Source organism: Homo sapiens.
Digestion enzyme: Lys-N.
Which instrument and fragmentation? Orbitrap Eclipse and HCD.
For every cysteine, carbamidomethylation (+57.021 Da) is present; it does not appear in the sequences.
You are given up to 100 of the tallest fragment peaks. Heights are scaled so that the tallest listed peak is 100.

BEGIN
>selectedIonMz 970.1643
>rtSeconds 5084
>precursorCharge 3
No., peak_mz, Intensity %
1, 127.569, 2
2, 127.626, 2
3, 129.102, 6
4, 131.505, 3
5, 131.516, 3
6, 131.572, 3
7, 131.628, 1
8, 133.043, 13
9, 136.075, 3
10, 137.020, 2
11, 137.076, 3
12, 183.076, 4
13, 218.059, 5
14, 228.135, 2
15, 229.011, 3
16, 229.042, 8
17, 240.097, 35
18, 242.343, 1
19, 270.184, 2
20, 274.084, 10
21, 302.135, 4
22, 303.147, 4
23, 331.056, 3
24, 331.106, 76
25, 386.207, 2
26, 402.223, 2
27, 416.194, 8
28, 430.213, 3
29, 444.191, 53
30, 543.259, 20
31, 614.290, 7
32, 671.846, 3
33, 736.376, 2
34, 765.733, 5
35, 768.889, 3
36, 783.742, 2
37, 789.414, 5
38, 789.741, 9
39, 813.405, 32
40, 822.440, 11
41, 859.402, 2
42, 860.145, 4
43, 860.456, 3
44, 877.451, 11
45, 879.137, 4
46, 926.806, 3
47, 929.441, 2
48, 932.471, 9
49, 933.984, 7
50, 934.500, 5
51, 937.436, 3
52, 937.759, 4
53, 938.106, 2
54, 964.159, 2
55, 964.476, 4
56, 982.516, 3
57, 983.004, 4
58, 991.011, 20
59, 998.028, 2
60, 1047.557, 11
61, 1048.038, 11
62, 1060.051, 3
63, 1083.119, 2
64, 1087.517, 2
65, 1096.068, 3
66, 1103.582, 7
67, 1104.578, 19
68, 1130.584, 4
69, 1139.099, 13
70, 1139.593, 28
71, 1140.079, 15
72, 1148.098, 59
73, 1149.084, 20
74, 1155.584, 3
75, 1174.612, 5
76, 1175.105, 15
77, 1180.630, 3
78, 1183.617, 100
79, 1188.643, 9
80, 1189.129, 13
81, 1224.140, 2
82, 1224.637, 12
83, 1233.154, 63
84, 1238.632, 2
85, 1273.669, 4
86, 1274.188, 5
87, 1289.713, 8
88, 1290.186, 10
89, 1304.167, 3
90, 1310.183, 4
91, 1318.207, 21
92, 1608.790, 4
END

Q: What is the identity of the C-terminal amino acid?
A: Residue: alanine (A).

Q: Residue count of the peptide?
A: 27 residues.

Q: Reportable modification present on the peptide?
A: Yes, as follows: acetylation on the N-terminus.

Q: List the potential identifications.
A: [Acetyl]-ACGLVASNLNLKPGECLRVRGEVAPDA (0.99)

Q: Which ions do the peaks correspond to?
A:
- Imm-C(cam), 133.043
- internal CG, 218.059
- internal NL, 228.135
- b_2, 274.084
- y_3, 302.135
- b_3, 331.106
- a_4, 416.194
- internal CGLV, 430.213
- b_4, 444.191
- b_5, 543.259
- b_6, 614.290
- y_12(2+), 671.846
- y_13(2+), 736.376
- y_15(2+), 813.405
- y_16(2+), 877.451
- y_25(3+), 879.137
- y_17(2+), 933.984
- precursor-18(3+), 964.159
- precursor-17(3+), 964.476
- y_18-17(2+), 982.516
- y_18(2+), 991.011
- y_19(2+), 1047.557
- b_19(2+), 1048.038
- y_20-17(2+), 1096.068
- y_20(2+), 1104.578
- y_21-18(2+), 1139.099
- y_21-17(2+), 1139.593
- y_21(2+), 1148.098
- b_11, 1155.584
- y_22-18(2+), 1174.612
- y_22-17(2+), 1175.105
- y_22(2+), 1183.617
- y_23-18(2+), 1224.140
- y_23-17(2+), 1224.637
- y_23(2+), 1233.154
- y_24(2+), 1289.713
- b_24(2+), 1304.167
- y_25(2+), 1318.207
- y_15-17, 1608.790